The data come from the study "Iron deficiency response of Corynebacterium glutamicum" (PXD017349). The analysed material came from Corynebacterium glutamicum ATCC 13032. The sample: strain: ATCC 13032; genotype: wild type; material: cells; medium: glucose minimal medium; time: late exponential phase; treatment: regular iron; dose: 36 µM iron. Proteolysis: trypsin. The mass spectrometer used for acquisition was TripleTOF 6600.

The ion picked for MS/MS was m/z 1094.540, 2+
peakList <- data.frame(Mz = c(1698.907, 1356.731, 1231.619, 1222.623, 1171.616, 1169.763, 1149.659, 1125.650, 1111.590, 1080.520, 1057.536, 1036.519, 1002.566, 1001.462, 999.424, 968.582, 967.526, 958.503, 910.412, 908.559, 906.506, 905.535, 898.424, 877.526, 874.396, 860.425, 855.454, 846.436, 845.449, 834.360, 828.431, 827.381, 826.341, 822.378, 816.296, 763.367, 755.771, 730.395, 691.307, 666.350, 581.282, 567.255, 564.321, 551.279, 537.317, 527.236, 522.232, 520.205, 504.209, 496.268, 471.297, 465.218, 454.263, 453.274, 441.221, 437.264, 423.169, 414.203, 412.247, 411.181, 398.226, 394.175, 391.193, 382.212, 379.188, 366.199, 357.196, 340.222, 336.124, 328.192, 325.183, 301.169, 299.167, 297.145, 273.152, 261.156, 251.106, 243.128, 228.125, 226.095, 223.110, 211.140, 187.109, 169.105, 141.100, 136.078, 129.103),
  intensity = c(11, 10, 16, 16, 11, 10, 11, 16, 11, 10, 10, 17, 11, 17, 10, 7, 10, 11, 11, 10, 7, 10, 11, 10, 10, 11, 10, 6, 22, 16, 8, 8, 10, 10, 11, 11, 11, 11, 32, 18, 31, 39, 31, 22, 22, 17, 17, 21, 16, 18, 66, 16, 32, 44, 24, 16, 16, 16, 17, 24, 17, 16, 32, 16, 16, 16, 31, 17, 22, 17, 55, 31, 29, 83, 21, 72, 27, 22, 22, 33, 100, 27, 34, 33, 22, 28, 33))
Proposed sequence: SYGDPAQNAGGLVIDMQPLNK 0.90
Chemical formula: C94H150N26O32S | Theoretical neutral mass: 2187.0630 Da | Cleavages seen: 6 of 20 | Protein match: FAD/FMN-containing dehydrogenases (Cgl0190, Q8NTW2) | Taxon: Corynebacterium glutamicum | Precursor neutral mass: 2187.065 Da
Explained peaks: a2 (223.110) | y2 (261.156) | y4 (471.297) | y1-H2O (129.103) | y4-NH3 (454.263) | imm(Y) (136.078) | b2 (251.106) | b5 (520.205) | y6 (730.395) | y8 (958.503)